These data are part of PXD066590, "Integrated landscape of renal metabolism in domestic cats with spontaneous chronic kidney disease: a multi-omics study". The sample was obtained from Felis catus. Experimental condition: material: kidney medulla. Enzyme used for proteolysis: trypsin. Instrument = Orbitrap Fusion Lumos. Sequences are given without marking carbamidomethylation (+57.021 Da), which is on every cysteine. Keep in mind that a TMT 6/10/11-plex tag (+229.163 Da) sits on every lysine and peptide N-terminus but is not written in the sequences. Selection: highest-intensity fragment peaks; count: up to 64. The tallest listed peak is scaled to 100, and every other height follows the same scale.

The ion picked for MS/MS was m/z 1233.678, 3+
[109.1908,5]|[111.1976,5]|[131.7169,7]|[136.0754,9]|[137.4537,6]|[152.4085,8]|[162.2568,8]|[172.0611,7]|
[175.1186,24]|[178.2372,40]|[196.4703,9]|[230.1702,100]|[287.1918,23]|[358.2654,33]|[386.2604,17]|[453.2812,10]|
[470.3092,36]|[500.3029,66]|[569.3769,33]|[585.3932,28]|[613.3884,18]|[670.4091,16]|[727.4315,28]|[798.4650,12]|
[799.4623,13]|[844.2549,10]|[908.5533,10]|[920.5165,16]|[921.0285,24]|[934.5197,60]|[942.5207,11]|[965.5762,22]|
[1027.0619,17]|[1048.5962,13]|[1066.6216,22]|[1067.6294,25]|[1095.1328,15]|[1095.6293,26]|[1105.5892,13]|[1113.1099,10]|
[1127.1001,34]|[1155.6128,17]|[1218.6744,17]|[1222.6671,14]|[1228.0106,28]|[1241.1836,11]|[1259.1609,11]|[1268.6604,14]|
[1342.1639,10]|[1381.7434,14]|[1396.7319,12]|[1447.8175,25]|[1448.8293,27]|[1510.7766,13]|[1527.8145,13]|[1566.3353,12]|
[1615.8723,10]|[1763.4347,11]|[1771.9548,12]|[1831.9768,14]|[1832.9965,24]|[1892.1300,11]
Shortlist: {"GVNIGGAGSYIYEKPSAEGPQVTGPIEVPVVR": "99%"}
Modifications: only the fixed ones
Molecular formula: C161[13C]8H270N40[15N]2O50
Bond coverage: 20 of 31
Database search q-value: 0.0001
Source protein: Cysteine-rich protein 2 (CRIP2, A0ABI7X408)
Protein positions: 57-88
Species: Felis catus
Stretches of unproven order: G8-S9, P15-E18, G19-V22, P25-E27, P29-V31
Matched peaks:
175.1186  y1
470.3092  y4
569.3769  y5
908.5533  y8
965.5762  y9
1066.6216  y10
1447.8175  y14
1831.9768  y18
1095.1328  y19^2
1241.1836  y21^2
287.1918  b1
386.2604  b2
500.3029  b3
613.3884  b4
670.4091  b5
727.4315  b6
798.4650  b7
942.5207  b9
1105.5892  b10
1218.6744  b11
1381.7434  b12
1510.7766  b13
934.5197  b14^2
453.2812  y4-17
1259.1609  b21-17^2
358.2654  a2
585.3932  a4
1228.0106  prec-17^3
136.0754  Y immonium
230.1702  intact tag
1067.6294  y10 isotope
1095.6293  y19^2 isotope
1448.8293  y14 isotope